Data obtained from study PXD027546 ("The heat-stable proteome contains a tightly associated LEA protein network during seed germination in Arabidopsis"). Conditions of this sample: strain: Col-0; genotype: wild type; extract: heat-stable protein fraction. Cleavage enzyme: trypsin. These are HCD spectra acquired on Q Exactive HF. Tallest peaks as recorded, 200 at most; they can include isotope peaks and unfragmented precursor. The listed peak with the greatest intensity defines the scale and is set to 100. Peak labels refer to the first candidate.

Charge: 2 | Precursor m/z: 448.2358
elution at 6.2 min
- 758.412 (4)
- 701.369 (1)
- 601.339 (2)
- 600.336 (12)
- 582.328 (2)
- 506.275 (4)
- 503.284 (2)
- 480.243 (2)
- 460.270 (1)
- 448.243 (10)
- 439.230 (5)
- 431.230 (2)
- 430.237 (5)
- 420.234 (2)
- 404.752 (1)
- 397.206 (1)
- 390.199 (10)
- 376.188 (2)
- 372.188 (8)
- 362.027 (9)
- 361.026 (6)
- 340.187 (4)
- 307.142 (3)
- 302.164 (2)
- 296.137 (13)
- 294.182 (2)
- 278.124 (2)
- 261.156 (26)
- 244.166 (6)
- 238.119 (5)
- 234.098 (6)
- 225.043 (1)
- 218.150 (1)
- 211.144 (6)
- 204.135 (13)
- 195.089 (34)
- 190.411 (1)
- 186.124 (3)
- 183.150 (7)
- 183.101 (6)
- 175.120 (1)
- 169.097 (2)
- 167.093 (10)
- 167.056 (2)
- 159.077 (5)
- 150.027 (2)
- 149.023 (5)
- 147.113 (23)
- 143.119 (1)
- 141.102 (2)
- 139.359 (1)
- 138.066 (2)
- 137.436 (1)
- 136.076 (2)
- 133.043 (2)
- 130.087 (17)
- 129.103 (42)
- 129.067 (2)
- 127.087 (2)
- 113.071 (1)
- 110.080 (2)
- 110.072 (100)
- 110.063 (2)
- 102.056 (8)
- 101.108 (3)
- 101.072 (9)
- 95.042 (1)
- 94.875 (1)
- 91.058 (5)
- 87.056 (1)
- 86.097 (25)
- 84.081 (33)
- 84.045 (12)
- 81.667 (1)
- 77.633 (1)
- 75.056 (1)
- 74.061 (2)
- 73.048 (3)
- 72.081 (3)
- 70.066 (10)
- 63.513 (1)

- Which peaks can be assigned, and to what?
  imm. P 70.07; imm. T 74.06; imm. E-H2O 84.05; imm. K-NH3 84.08; imm. L/I 86.10; imm. K 101.11; imm. E 102.06; imm. H 110.07; y1-H2O 129.10; y1-NH3 130.09; y1 147.11; internal-GT 159.08; a2 167.09; internal-PL-CO 183.15; y2-H2O 186.12; b2 195.09; y2 204.14; internal-PL 211.14; y3 261.16; b3-H2O 278.12; b3 296.14; internal-PLE 340.19; y4-H2O 372.19; y4 390.20; internal-PLEG 397.21; prec-H2O(2+) 439.23; y5 503.28; b5 506.28; y6-H2O 582.33; y6 600.34; y6 isotope 601.34; y8 758.41

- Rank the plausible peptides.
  {"HGTPLEGGK": "99%"}

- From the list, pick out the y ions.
  y1, y2, y3, y4, y5, y6 and y8.

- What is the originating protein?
  SEED MATURATION PROTEIN 1 (SMP1, Q9LE44), residues 29 to 37.